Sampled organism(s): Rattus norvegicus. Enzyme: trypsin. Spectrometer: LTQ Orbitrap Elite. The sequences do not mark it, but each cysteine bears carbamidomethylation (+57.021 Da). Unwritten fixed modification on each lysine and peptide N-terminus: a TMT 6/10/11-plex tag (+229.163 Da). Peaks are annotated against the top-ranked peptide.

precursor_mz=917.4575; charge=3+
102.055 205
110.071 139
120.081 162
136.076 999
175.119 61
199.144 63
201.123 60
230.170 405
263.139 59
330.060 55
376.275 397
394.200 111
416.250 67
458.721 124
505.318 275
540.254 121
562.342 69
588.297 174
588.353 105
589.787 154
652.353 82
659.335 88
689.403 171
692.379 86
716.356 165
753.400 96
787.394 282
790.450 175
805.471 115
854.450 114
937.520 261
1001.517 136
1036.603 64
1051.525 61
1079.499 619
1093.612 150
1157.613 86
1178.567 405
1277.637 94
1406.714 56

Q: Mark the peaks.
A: {"y1 +K": 376.275, "y2 +E": 505.318, "b1 +W": 416.250, "b3 +GD": 588.297, "b4 +A": 659.335, "b5 +G": 716.356, "b6 +A": 787.394, "b8 +EY": 1079.499, "b9 +V": 1178.567, "b10 +V": 1277.637, "VV internal": 199.144, "YV internal": 263.139, "E immonium": 102.055, "F immonium": 120.081, "Y immonium": 136.076, "tag ion": 230.170}

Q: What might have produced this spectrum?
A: WGDAGAEYVVESTGNFTTMEK
Confidence: 0.99
Runners-up: -

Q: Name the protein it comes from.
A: glyceraldehyde-3-phosphate dehydrogenase (phosphorylating) (LOC120096209, F1M4G6), residues 103 to 123.